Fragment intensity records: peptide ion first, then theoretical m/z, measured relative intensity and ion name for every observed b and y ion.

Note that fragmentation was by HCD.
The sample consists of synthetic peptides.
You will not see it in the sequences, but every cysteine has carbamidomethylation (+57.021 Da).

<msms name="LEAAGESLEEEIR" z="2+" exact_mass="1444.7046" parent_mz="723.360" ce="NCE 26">
<mz>175.119 243.134 288.203 314.171 385.208 417.246 442.230 531.259 546.288 566.778 571.272 602.296 658.304 666.818 675.331 771.388 788.415 875.447 900.431 1004.490 1029.474 1061.511 1132.548 1158.516 1203.585 1332.628</mz>
<intensity>0.10 0.90 0.12 0.67 0.21 0.08 0.06 0.05 0.16 0.07 0.11 0.30 0.06 0.06 0.32 0.03 0.24 0.70 0.02 0.23 0.02 1.00 0.53 0.02 0.74 0.05</intensity>
<label>"y1" "b2" "y2" "b3" "b4" "y3" "b5" "y9++" "y4" "y10++" "b6" "y11++" "b7" "y12++" "y5" "b8" "y6" "y7" "b9" "y8" "b10" "y9" "y10" "b11" "y11" "y12"</label>
</msms>

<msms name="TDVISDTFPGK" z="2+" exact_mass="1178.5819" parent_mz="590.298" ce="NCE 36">
<mz>147.113 204.134 217.082 301.187 316.150 448.255 549.303 664.330 751.362 864.446 963.515</mz>
<intensity>0.07 0.10 0.52 1.00 0.25 0.10 0.08 0.05 0.28 0.15 0.05</intensity>
<label>"y1" "y2" "b2" "y3" "b3" "y4" "y5" "y6" "y7" "y8" "y9"</label>
</msms>

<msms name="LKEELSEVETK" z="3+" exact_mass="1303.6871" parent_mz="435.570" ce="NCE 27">
<mz>147.113 238.639 242.186 248.160 250.639 307.181 346.677 350.697 371.229 377.203 403.219 476.271 500.271 529.274 596.309 605.314 613.356 692.346 700.388 805.430 829.430 928.499 934.473 1063.515</mz>
<intensity>0.15 0.11 0.12 0.73 0.04 0.07 0.11 0.08 0.07 0.35 0.01 1.00 0.39 0.02 0.25 0.58 0.18 0.68 0.08 0.02 0.10 0.01 0.01 0.01</intensity>
<label>"y1" "y4++" "b2" "y2" "b4++" "b5++" "y6++" "b6++" "b3" "y3" "y7++" "y4" "b4" "b9++" "y10++" "y5" "b5" "y6" "b6" "y7" "b7" "b8" "y8" "y9"</label>
</msms>

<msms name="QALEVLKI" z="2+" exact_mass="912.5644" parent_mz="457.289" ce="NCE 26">
<mz>132.102 200.103 260.197 313.187 357.742 373.281 391.742 442.230 472.349 541.298 601.392 654.382 714.476 782.477 785.513</mz>
<intensity>0.41 0.26 1.00 0.10 0.20 0.60 0.40 0.05 0.78 0.13 0.82 0.04 0.52 0.05 0.15</intensity>
<label>"y1" "b2" "y2" "b3" "y6++" "y3" "b7++" "b4" "y4" "b5" "y5" "b6" "y6" "b7" "y7"</label>
</msms>